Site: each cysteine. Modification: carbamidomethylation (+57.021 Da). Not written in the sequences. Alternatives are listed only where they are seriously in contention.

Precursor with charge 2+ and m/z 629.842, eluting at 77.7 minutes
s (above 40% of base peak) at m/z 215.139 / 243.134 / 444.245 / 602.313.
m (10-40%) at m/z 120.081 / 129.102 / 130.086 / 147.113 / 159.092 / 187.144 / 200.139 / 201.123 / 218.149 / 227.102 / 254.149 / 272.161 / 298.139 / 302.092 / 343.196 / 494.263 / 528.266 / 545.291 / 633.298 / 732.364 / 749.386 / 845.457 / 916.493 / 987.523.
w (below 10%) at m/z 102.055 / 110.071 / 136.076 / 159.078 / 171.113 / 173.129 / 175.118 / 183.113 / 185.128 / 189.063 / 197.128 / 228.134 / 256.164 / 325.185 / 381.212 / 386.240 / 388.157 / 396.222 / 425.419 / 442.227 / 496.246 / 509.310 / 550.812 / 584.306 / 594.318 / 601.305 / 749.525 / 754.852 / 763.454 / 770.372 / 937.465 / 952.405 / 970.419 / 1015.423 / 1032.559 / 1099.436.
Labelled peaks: 147.113 -> y1+ +K, 218.149 -> y2+ +A, 381.212 -> y3+ +Y, 496.246 -> y4+ +D, 633.298 -> y5+ +H, 732.364 -> y6+ +V, 845.457 -> y7+ +L, 916.493 -> y8+ +A, 987.523 -> y9+ +A, 494.263 -> y9++, 550.812 -> y10++ +I, 594.318 -> y11++ +S, 159.078 -> b2+ +AS, 272.161 -> b3+ +I, 343.196 -> b4+ +A, 763.454 -> b8+, 129.102 -> y1-H2O+, 130.086 -> y1-NH3+, 200.139 -> y2-H2O+, 201.123 -> y2-NH3+, 254.149 -> b3-H2O+, 325.185 -> b4-H2O+, 396.222 -> b5-H2O+, 509.310 -> b6-H2O+, 256.164 -> int IAA, 110.071 -> imm(H), 136.076 -> imm(Y)
Likeliest peptide: ASIAALVHDYAK [high]
Modified residues: none; Matched intensity: 41%; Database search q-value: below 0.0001; Measured neutral mass: 1257.669 Da

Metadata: Sample conditions: organism: Liquorilactobacillus hordei; strain: TMW 1.1822; material: whole culture cells; treatment: none (single culture); time: 10 hour; medium: water kefir medium. The sample was digested using trypsin. Note that the data were acquired on Q Exactive HF with HCD fragmentation.